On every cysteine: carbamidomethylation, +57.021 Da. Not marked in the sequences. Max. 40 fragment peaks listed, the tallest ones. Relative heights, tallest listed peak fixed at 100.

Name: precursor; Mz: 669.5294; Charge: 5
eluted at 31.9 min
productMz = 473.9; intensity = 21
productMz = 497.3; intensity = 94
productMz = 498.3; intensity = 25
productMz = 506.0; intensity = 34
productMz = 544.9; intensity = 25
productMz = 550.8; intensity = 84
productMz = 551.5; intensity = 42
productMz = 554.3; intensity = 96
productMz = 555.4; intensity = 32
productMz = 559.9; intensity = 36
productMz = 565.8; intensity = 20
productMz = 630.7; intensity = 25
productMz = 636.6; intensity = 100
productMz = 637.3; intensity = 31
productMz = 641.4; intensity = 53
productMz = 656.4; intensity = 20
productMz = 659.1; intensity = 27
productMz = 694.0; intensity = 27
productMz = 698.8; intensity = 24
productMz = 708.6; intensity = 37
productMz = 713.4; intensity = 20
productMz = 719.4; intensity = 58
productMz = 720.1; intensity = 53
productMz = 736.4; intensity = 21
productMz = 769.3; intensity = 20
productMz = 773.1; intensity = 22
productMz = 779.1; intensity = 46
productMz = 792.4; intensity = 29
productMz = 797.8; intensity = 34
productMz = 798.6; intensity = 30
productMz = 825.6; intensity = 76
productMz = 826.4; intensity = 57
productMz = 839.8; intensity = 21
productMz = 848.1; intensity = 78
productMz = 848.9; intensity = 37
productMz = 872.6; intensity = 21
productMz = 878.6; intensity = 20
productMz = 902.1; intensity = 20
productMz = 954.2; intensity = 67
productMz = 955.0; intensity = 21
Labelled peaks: 497.3 y5 | 498.3 y5 isotope | 554.3 y6 | 555.4 y6 isotope | 636.6 b20+++ | 641.4 y7 | 769.3 y9 | 825.6 b17++ | 848.1 y19++ | 954.2 b20++
ID: GIKGHRGFSGLQGPP[Oxidation]GSP[Oxidation]GSP[Oxidation]GEQGPSGASGPAGPR - 30%
Observed mass: 3342.611 Da

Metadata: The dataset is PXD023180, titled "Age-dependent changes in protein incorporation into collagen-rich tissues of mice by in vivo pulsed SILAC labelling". The sample derives from Mus musculus. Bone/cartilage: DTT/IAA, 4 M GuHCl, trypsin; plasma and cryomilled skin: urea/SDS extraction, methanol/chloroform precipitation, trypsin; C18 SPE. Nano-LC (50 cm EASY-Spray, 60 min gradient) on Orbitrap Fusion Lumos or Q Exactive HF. Sample conditions: treatment: pulsed SILAC heavy lysine diet. Digestion of the proteins employed trypsin. Peptides were fragmented with CID. Fragments were measured at unit resolution, so match them within 0.5 m/z.